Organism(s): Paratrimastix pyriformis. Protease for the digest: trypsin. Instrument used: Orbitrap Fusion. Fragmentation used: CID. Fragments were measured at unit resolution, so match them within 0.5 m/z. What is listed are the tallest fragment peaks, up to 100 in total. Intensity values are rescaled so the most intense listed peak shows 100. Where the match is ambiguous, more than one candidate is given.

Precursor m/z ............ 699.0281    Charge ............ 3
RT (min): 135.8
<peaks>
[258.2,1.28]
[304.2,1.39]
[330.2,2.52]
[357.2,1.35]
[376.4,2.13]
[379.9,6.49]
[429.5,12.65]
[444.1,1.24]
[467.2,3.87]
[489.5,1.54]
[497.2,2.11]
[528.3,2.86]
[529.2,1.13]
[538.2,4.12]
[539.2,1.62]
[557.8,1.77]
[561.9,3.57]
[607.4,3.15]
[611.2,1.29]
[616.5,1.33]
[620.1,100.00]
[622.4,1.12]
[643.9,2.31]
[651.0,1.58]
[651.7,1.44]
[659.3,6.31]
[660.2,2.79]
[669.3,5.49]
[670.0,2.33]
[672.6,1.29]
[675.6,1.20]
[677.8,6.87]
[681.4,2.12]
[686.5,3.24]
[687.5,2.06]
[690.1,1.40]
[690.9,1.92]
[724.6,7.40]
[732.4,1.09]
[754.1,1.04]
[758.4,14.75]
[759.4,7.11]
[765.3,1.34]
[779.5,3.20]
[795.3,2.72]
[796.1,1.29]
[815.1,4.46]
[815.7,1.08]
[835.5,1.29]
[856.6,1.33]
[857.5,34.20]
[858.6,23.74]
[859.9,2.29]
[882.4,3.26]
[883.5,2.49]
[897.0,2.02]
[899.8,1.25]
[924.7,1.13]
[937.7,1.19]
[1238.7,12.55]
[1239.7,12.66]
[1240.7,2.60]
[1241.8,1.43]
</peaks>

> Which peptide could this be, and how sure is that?
#1 (tmt)-ANIMVVPC(cam)VSAWAYER	0.99

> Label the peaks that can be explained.
429.5,b6++
467.2,y3
528.3,b3
529.2,b3 isotope
538.2,y4
539.2,y4 isotope
607.4,b9++
620.1,y10++
659.3,b4
660.2,b4 isotope
669.3,y11++
686.5,b11++
758.4,b5
759.4,b5 isotope
779.5,b12++
795.3,y6
796.1,y6 isotope
815.1,b13++
857.5,b6
858.6,b6 isotope
882.4,y7
1238.7,y10

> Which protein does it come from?
Succinylglutamate desuccinylase / Aspartoacylase family protein (PAPYR_6486, A0ABQ8UKW6), residues 114 to 129.

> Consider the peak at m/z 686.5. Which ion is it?
m/z 686.5 is b11++: the first 11 residues (ANIMVVPCVSA), charge 2+.

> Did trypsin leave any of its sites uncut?
Zero missed sites.

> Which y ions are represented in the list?
y3, y4, y6, y7, y10 and y11.